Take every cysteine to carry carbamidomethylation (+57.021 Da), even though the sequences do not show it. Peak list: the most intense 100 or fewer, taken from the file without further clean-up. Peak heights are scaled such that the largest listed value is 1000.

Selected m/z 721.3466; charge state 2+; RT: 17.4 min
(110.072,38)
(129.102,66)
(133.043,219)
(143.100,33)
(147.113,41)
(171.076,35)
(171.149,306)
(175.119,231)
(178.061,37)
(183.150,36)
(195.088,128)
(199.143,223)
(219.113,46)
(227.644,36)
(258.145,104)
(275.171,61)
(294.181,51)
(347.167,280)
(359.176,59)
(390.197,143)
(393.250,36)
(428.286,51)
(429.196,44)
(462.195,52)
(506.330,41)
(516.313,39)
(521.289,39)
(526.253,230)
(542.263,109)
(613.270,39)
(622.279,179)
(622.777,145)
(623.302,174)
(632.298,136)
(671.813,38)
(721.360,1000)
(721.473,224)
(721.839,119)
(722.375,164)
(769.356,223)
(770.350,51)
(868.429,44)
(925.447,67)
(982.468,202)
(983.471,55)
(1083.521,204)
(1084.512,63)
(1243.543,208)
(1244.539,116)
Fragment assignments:
110.072	Imm-H
133.043	Imm-C(cam)
171.149	a2
175.119	y1
199.143	b2
347.167	y3
359.176	b3
462.195	y4
542.263	y11++
613.270	y12-H2O++
622.279	y12++
622.777	y12++ 13C
632.298	y6
671.813	y13++
769.356	y7
868.429	y8
925.447	y9
982.468	y10
983.471	y10 13C
1083.521	y11
1243.543	y12
1244.539	y12 13C
Interpretation: VVCTGGVHAVDGDR 0.99
Mods: only the fixed ones
Theoretical neutral mass: 1440.6780 Da
Intensity explained: 51%
Species: Myxococcus xanthus
Measured neutral mass: 1440.679 Da

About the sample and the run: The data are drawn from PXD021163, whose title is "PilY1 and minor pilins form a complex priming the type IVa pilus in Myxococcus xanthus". Taxon: Myxococcus xanthus DK 1622. Sample details: strain: DK1622 derivative. The enzyme used for digestion was trypsin. The peptides were measured on Q Exactive.